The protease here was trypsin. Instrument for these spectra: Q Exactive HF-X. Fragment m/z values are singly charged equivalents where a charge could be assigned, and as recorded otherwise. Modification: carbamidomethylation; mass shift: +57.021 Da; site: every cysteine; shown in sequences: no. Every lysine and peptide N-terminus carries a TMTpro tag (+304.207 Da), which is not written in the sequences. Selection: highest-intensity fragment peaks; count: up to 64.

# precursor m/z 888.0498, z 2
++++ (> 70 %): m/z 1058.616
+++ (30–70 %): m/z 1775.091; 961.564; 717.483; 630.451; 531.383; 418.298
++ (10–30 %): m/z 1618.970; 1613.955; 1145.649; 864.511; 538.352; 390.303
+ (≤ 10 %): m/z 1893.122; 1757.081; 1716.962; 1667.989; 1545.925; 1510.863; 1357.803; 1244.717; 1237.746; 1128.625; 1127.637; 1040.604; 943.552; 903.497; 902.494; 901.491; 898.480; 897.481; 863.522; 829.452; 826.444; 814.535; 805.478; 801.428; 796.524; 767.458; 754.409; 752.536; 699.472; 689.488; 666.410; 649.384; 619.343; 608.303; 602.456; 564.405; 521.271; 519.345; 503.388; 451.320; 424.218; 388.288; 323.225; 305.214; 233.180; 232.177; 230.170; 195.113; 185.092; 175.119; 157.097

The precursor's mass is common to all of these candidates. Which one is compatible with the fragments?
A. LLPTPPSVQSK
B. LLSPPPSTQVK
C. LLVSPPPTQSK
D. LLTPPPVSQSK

It is C, LLVSPPPTQSK. Series b and y, matched ions: 8 for A, 5 for B, 16 for C and 8 for D.

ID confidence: 99%
Fragment annotation: {"157.097": "SP-CO internal", "185.092": "SP internal", "195.113": "PP internal", "305.214": "cleaved tag", "390.303": "a(1)", "418.298": "b(1)", "424.218": "PPTQ internal", "451.320": "y(1)", "503.388": "a(2)", "521.271": "PPPTQ internal", "531.383": "b(2)", "538.352": "y(2)", "602.456": "a(3)", "608.303": "PPPTQS internal", "630.451": "b(3)", "649.384": "y(3)-NH3", "666.410": "y(3)", "689.488": "a(4)", "699.472": "b(4)-H2O", "717.483": "b(4)", "767.458": "y(4)", "796.524": "b(5)-H2O", "814.535": "b(5)", "864.511": "y(5)", "943.552": "y(6)-H2O", "961.564": "y(6)", "1040.604": "y(7)-H2O", "1058.616": "y(7)", "1127.637": "y(8)-H2O", "1128.625": "y(8)-NH3", "1145.649": "y(8)", "1237.746": "b(9)", "1244.717": "y(9)", "1357.803": "y(10)", "1775.091": "precursor"}